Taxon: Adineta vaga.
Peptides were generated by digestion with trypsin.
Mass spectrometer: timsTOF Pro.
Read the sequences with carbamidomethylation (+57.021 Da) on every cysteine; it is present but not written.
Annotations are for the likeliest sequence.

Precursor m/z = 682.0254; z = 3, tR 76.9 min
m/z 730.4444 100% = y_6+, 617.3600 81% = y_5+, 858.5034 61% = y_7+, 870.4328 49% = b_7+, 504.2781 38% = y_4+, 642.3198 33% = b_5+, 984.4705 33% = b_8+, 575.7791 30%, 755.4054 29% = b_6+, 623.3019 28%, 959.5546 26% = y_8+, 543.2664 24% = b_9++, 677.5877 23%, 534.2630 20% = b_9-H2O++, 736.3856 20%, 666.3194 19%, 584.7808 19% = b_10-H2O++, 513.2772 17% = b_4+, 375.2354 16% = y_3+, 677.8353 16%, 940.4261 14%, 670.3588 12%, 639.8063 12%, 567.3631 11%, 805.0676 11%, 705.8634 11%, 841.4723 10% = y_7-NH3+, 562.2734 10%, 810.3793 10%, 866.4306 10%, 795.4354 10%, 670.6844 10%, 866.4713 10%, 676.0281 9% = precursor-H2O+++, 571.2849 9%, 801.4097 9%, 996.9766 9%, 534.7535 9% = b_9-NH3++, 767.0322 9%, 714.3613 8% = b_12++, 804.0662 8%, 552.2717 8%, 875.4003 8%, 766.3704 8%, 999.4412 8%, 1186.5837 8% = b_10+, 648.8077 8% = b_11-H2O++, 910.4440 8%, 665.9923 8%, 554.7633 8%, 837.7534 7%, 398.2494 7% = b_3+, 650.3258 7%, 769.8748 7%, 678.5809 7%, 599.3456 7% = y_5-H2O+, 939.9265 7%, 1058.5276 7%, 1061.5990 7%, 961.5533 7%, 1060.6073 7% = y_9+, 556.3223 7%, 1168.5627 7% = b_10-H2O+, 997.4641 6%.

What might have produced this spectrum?
RLQDELDNTTQLLESIR, very high, 99%